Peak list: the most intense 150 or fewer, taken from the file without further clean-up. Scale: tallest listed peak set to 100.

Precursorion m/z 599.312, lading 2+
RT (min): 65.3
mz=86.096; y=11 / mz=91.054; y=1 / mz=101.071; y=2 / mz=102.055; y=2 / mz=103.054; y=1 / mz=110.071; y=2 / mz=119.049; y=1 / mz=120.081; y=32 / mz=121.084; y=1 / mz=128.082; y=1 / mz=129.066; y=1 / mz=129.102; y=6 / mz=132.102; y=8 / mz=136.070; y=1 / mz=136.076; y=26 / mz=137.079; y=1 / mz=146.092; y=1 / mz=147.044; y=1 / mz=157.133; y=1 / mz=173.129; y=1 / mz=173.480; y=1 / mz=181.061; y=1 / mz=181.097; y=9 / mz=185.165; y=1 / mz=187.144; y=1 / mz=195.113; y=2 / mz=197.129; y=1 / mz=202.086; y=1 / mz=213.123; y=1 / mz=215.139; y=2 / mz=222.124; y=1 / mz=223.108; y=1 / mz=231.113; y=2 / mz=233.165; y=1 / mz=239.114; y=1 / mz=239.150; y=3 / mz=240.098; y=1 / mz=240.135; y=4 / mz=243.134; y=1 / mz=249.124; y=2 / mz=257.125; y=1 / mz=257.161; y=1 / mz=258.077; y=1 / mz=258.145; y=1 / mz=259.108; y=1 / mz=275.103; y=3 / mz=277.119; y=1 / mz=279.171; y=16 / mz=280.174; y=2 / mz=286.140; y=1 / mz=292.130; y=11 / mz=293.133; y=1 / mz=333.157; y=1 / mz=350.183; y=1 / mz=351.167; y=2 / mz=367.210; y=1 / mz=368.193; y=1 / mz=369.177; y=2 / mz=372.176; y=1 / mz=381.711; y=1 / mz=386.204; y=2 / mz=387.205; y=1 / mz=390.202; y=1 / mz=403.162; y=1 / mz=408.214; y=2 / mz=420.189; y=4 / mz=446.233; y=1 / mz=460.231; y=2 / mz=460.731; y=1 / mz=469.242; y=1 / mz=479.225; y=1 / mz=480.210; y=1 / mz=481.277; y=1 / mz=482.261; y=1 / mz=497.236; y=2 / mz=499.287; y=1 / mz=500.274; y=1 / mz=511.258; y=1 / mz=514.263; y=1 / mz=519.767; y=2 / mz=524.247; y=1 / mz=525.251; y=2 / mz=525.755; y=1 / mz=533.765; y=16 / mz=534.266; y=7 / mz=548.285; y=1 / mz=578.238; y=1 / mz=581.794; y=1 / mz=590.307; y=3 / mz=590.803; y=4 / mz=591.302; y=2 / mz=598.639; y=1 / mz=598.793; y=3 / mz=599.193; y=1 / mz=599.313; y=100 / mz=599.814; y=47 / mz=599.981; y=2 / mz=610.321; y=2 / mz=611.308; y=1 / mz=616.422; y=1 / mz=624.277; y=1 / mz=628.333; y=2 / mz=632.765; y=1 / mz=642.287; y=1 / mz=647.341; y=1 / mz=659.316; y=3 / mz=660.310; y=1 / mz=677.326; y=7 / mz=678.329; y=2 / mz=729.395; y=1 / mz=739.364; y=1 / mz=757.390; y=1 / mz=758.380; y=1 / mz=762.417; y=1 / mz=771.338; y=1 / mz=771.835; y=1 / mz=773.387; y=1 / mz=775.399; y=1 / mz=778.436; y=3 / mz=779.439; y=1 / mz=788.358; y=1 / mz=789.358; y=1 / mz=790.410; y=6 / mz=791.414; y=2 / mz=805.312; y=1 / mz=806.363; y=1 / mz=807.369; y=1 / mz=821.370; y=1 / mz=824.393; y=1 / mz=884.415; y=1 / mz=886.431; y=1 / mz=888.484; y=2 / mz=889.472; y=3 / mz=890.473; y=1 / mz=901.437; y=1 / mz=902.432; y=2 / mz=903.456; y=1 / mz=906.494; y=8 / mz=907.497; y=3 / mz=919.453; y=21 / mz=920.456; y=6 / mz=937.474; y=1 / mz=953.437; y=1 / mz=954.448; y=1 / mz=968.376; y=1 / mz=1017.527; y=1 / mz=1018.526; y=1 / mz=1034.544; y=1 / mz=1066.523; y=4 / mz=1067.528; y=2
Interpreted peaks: 132.10 is y_1, 279.17 is y_2, 408.21 is y_3, 778.44 is y_6, 906.49 is y_7, 1034.54 is y_8, 292.13 is b_2, 420.19 is b_3, 548.29 is b_4, 677.33 is b_5, 790.41 is b_6, 919.45 is b_7, 460.23 is b_7^2, 1066.52 is b_8, 533.77 is b_8^2, 390.20 is y_3-H2O, 888.48 is y_7-H2O, 889.47 is y_7-NH3, 1017.53 is y_8-NH3, 275.10 is b_2-NH3, 403.16 is b_3-NH3, 659.32 is b_5-H2O, 773.39 is b_6-NH3, 901.44 is b_7-H2O, 902.43 is b_7-NH3, 525.25 is b_8-NH3^2, 762.42 is a_6, 590.31 is prec-H2O^2, 590.80 is prec-NH3^2, 599.31 is prec^2, 215.14 is EI-CO internal, 240.14 is KE-H2O internal, 243.13 is EI internal, 249.12 is EF-CO internal, 257.13 is QQ internal, 257.16 is QK internal, 258.15 is KE internal, 259.11 is EF-H2O internal, 277.12 is EF internal, 368.19 is QKE-H2O internal, 372.18 is EIE internal, 386.20 is QKE internal, 499.29 is QKEI internal, 500.27 is KEIE internal, 514.26 is QQKE internal, 86.10 is L/I immonium, 101.07 is Q immonium, 102.06 is E immonium, 120.08 is F immonium, 136.08 is Y immonium, 121.08 is F immonium iso1, 137.08 is Y immonium iso1, 280.17 is y_2 iso1, 293.13 is b_2 iso1, 387.21 is QKE internal iso1, 460.73 is b_7^2 iso1, 525.76 is b_8-NH3^2 iso1, 534.27 is b_8^2 iso1, 591.30 is prec-NH3^2 iso1, 599.81 is prec^2 iso1, 678.33 is b_5 iso1, 779.44 is y_6 iso1, 791.41 is b_6 iso1, 890.47 is y_7-NH3 iso1, 907.50 is y_7 iso1, 920.46 is b_7 iso1, 1018.53 is y_8-NH3 iso1, 1067.53 is b_8 iso1
Peptide call: YQQKEIEFL (99%)
Molecular formula: C56H84N12O17
Share of listed intensity explained: 81%
Bonds covered: 8 of 8
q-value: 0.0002
From protein: Neurabin-2 (PPP1R9B, Q96SB3)
Protein positions: 765-773
Species: Homo sapiens
Residues whose order the peaks leave open: none

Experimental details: The biological material was derived from Homo sapiens. Conditions of this sample: run type: fraction series; strain: SK-N-MC expressing HLA-A*02:01; material: cells; health: Ewing sarcoma; treatment: interferon gamma; dose: 100 IU/mL; time: 24 h; extract: HLA class I peptides (bb7.2 immunoprecipitation); fraction: 3. Protease treatment was omitted before the peptides were measured. MS instrument: Orbitrap Fusion | fragmentation: HCD.